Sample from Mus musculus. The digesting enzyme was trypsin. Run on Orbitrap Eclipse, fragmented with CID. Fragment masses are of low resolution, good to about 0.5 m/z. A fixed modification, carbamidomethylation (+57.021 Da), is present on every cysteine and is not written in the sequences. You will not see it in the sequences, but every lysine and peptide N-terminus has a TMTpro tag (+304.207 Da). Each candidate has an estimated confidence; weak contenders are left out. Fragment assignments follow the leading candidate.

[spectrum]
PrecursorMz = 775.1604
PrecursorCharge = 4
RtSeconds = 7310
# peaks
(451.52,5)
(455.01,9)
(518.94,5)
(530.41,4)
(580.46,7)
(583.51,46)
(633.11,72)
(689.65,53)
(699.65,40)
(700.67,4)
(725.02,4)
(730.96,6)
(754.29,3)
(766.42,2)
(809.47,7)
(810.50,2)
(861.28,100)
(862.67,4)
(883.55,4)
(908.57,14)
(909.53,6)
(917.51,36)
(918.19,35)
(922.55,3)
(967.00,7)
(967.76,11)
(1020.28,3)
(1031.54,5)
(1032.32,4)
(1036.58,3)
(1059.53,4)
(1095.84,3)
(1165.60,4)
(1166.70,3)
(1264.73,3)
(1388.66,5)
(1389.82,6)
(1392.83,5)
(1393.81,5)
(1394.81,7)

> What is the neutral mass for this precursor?
A neutral mass of 3096.612 Da follows from (m/z − 1.00728) × 4.

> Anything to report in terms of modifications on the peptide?
No modifications to list.

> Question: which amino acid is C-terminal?
Lysine [K].

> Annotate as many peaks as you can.
451.52 y_1, 580.46 y_2, 922.55 y_5, 1059.53 y_6, 530.41 y_6^2+, 699.65 y_10^2+, 861.28 y_12^2+, 917.51 y_13^2+, 967.00 y_14^2+, 1031.54 y_15^2+, 1095.84 y_16^2+, 730.96 y_16^3+, 809.47 b_4, 908.57 b_5, 455.01 b_5^2+, 1036.58 b_6, 1165.60 b_7, 583.51 b_7^2+, 1264.73 b_8, 633.11 b_8^2+, 689.65 b_9^2+, 1020.28 b_15^2+, 810.50 b_4 M+1, 909.53 b_5 M+1, 1166.70 b_7 M+1

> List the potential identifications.
LFDEVQEVIYCPAAVHNDLEK (confidence 0.99)